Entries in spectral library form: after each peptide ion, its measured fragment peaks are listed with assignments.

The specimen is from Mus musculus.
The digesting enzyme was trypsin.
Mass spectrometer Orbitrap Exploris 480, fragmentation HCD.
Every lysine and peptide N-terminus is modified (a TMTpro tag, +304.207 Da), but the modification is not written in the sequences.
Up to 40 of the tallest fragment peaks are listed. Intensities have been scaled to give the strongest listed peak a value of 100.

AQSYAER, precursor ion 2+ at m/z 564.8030
(112.0873, 8%) imm(R-NH3); (115.0870, 9%); (116.0710, 8%); (136.0759, 17%) imm(Y); (147.0888, 7%)
(156.1134, 7%); (158.0926, 18%) y_1-NH3; (175.1191, 100%) y_1; (205.0944, 5%); (230.1702, 6%)
(269.1250, 7%); (271.1766, 16%); (276.1315, 10%); (277.1349, 12%); (288.2030, 89%)
(358.1720, 5%) y_3-NH3; (362.2255, 7%); (376.2516, 7%) b_1; (390.2200, 7%); (434.2572, 11%)
(504.3130, 7%) b_2; (530.2773, 11%); (538.2620, 6%) y_4; (546.2999, 12%); (547.3042, 76%)
(573.3339, 7%) b_3-H2O; (591.3433, 17%) b_3; (625.2955, 5%) y_5; (754.4057, 9%) b_4; (825.4446, 5%) b_5
(950.4358, 6%); (954.4514, 5%); (955.4511, 8%); (956.4559, 12%); (966.4666, 9%)
(967.4621, 27%); (968.4615, 32%); (971.4731, 31%); (972.4764, 38%); (973.4800, 49%)
Reliability: very strong, 99%

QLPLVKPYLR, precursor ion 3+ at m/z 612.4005
(110.0720, 12%); (175.1196, 36%) y_1; (230.1708, 10%); (261.1243, 8%) PY internal; (305.2148, 19%) whole tag
(388.2876, 8%); (405.2791, 9%) a_1; (433.2740, 61%) b_1; (518.3649, 9%) a_2; (531.2944, 13%) y_4-NH3
(532.3438, 8%); (546.3594, 44%) b_2; (548.3212, 39%) y_4; (644.4390, 11%) b_6²⁺; (645.4200, 28%) y_8²⁺
(701.9634, 11%) y_9²⁺; (742.5181, 16%) PLVK internal; (756.4983, 14%) b_4; (837.0328, 7%); (837.5291, 25%)
(838.0278, 36%); (840.0333, 19%); (840.5364, 24%); (855.5671, 8%) b_5; (980.6260, 16%) y_5
(1079.6945, 14%) y_6; (1128.6899, 8%); (1129.6959, 12%); (1134.7108, 7%); (1192.7789, 9%) y_7
(1289.8319, 100%) y_8; (1402.9153, 24%) y_9; (1510.9143, 15%); (1512.9089, 35%); (1514.9100, 32%)
(1518.9283, 11%); (1520.9299, 17%); (1522.9355, 16%); (1524.9462, 20%); (1526.9453, 15%)
Reliability: very strong, 99%

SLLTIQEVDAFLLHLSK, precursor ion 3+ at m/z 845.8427
(101.0715, 12%) imm(Q); (102.0555, 10%) imm(E); (110.0718, 100%) imm(H); (120.0812, 49%) imm(F); (136.0760, 30%)
(159.0919, 18%); (175.1192, 24%); (215.1394, 9%) LT internal; (223.1555, 14%) LH-CO internal; (230.1705, 31%)
(233.1806, 10%); (242.1501, 10%) IQ internal; (251.1507, 20%) LH internal; (258.1088, 20%) QE internal; (288.2032, 12%)
(305.2142, 36%) whole tag; (388.2879, 25%); (392.2464, 12%) b_1; (394.7516, 10%) y_4²⁺; (407.7721, 13%)
(418.2986, 15%); (451.3204, 55%) y_1; (472.2046, 11%) QEVD internal; (505.3314, 17%) b_2; (538.3530, 68%) y_2
(545.3286, 30%); (550.3895, 13%); (594.8640, 10%); (618.4162, 32%) b_3; (651.4381, 38%) y_3
(675.4017, 12%); (701.4537, 20%) b_4-H2O; (719.4645, 47%) b_4; (788.4959, 37%) y_4; (814.5381, 18%) b_5-H2O
(832.5486, 38%) b_5; (833.4711, 10%); (901.5812, 11%) y_5; (960.6087, 20%) b_6; (1089.6506, 18%) b_7
Reliability: very strong, 99%